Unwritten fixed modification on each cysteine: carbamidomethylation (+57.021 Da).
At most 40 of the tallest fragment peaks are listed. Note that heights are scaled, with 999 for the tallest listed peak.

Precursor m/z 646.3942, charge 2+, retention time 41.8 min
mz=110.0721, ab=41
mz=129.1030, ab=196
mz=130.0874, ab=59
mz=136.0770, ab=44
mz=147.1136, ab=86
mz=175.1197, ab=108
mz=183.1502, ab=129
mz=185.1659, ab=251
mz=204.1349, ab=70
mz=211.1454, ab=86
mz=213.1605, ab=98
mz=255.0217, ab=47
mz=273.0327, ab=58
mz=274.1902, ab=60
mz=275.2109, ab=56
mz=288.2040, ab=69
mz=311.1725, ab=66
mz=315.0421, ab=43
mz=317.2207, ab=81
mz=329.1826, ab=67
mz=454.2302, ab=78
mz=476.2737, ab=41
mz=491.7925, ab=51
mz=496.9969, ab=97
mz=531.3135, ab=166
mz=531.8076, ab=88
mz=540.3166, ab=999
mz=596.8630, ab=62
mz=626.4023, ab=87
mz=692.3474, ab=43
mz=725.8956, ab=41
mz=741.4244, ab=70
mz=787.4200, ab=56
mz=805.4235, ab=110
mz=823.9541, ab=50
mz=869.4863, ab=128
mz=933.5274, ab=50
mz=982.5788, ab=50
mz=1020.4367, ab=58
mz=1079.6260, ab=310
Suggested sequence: VLPLQDHTIKK
Match confidence: confident, 99%
Elemental formula: C59H102N16O16 | Precursor mass error: +6.1 ppm | Intensity explained: 71% | Cleavages seen: 8 of 10 | From protein: Coatomer subunit beta (COPB1, P53618) | Species: Homo sapiens | Order not shown by the fragments: H7-I9
Peak labels: {"110.07": "immonium H", "129.10": "y(1)-18", "130.09": "y(1)-17", "147.11": "y(1)", "183.15": "internal-LP-28", "185.17": "a(2)", "211.15": "internal-LP", "213.16": "b(2)", "275.21": "y(2)", "454.23": "internal-PLQD", "491.79": "y(8)^2", "531.31": "y(9)-18^2", "531.81": "y(9)-17^2", "540.32": "y(9)^2", "596.86": "y(10)^2", "626.40": "y(5)", "741.42": "y(6)", "869.49": "y(7)", "982.58": "y(8)", "1079.63": "y(9)"}

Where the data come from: The sample was taken from Homo sapiens. The data were collected using HCD fragmentation.